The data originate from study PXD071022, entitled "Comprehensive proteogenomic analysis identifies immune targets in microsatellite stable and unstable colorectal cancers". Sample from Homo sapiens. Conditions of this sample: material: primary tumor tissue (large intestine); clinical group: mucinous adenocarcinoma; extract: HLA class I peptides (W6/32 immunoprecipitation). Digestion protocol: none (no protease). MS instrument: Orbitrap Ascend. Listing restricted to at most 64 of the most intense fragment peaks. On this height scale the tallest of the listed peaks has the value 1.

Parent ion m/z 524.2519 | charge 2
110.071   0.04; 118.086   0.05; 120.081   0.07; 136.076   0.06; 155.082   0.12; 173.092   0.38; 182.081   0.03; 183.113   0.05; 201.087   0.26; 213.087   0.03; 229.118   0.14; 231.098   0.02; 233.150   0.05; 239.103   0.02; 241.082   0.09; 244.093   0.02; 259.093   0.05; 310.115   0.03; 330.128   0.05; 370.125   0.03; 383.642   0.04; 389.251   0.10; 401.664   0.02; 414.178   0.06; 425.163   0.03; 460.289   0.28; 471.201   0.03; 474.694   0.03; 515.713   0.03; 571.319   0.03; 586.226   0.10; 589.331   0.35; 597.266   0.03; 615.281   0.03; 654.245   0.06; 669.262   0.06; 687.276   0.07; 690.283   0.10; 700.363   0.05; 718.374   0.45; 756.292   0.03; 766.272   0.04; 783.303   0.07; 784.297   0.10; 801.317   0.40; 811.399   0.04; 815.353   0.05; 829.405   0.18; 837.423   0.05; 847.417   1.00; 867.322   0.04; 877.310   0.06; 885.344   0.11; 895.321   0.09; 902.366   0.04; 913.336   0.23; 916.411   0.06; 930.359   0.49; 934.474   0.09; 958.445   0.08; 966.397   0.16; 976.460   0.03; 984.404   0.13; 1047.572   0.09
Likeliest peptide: AEEEEARTI
Conf.: very strong
Explained intensity: 49%; Cleavages seen: 7 of 8; Protein match: E3 ubiquitin-protein ligase RNF26 (RNF26, Q9BY78); Residues: 337-345; Taxon: Homo sapiens; Neutral mass: 1046.489 Da
Fragment matches: y2 at 233.15, y3 at 389.25, y4 at 460.29, y5 at 589.33, y6 at 718.37, y7 at 847.42, y8 at 976.46, b2 at 201.09, b3 at 330.13, b7 at 815.35, y5-H2O at 571.32, y6-H2O at 700.36, y7-H2O at 829.41, y8-H2O at 958.45, a2 at 173.09, internal-EE-CO at 231.10, internal-EE-H2O at 241.08, internal-EE at 259.09
Probably co-isolated: FEHGDTNEV [z=2] - y1 at 118.09, b3 at 414.18, b4 at 471.20, b5 at 586.23, b6 at 687.28, b7 at 801.32, b8 at 930.36